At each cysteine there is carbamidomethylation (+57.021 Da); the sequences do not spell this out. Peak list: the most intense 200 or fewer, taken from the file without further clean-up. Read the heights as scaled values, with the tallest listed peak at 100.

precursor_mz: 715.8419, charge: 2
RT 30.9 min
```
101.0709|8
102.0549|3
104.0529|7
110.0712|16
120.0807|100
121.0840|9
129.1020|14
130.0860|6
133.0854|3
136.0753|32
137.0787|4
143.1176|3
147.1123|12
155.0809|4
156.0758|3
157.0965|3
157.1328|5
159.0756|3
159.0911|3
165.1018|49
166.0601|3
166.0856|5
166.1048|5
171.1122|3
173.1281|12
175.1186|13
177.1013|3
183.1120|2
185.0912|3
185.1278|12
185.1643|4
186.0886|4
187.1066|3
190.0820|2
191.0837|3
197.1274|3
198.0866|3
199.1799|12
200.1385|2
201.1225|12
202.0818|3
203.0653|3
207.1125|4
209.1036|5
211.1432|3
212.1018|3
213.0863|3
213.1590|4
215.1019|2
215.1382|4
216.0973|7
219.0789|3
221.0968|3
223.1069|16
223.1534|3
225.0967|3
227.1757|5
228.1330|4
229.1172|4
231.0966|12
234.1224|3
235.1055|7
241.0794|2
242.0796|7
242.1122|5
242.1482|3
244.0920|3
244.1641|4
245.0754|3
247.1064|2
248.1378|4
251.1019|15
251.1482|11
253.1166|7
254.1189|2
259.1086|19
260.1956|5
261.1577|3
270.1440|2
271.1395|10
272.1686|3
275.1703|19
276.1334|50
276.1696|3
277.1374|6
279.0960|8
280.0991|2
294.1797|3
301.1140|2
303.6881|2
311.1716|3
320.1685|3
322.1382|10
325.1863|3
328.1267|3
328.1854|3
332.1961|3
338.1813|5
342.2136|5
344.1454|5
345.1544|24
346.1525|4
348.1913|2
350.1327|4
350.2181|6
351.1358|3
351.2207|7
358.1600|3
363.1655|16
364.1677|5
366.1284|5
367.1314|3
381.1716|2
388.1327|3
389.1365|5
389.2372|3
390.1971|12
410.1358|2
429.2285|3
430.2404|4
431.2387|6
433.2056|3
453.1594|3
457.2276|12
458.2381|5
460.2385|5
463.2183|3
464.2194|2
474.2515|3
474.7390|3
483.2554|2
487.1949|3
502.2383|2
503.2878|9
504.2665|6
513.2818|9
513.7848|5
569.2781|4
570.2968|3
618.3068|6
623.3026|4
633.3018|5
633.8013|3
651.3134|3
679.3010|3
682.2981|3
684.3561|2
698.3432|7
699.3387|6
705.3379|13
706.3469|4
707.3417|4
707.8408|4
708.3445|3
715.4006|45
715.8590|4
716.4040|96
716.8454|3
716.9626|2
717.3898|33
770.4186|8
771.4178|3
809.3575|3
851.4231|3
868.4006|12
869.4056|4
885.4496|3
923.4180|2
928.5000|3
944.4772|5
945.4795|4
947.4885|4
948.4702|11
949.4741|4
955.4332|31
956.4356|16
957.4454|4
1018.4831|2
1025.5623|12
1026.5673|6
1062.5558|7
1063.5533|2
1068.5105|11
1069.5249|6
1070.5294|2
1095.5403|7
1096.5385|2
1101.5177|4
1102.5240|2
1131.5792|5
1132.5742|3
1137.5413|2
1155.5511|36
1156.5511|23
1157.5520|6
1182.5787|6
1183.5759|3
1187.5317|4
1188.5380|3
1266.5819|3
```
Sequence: FQSISYSDIDGAK (very high, 99%)
Calculated monoisotopic mass: 1429.6725 Da
Explained intensity: 41%
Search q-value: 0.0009
Observed mass: 1429.669 Da
Order not fixed by the main ion series: F1-Q2, D8-I9, G11-A12
Fragment matches:
Imm-Q: 101.0709
Imm-F: 120.0807
Imm-F M+1: 121.0840
y1-H2O: 129.1020
y1-NH3: 130.0860
Imm-Y: 136.0753
Imm-Y M+1: 137.0787
y1: 147.1123
int(QS-H2O): 198.0866
y2-H2O: 200.1385
y2-NH3: 201.1225
int(SD): 203.0653
int(QS): 216.0973
int(SY-CO): 223.1069
int(DI): 229.1172
int(DGA): 244.0920
a2: 248.1378
int(SY): 251.1019
b2-NH3: 259.1086
y3: 275.1703
b2: 276.1334
b2 M+1: 277.1374
int(DID): 344.1454
b3-H2O: 345.1544
b3: 363.1655
b3 M+1: 364.1677
int(YSD): 366.1284
y4: 390.1971
int(SYSD): 453.1594
b4-H2O: 458.2381
y11-H2O^2+: 569.2781
y6: 618.3068
y12-H2O^2+: 633.3018
y12-H2O^2+ M+1: 633.8013
y7: 705.3379
y7 M+1: 706.3469
y8: 868.4006
y8 M+1: 869.4056
y9: 955.4332
y9 M+1: 956.4356
y9 M+2: 957.4454
y10: 1068.5105
y11-H2O: 1137.5413
y11: 1155.5511
y11 M+1: 1156.5511
y11 M+2: 1157.5520

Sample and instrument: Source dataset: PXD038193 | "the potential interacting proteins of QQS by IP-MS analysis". Species: Arabidopsis thaliana. The sample: material: anthers; time: flower stage 12-15; genotype: QQS overexpression (35S:QQS-Flag); extract: anti-FLAG immunoprecipitation. The digest was prepared with trypsin. Peptides were fragmented with HCD and the spectra were recorded on LTQ.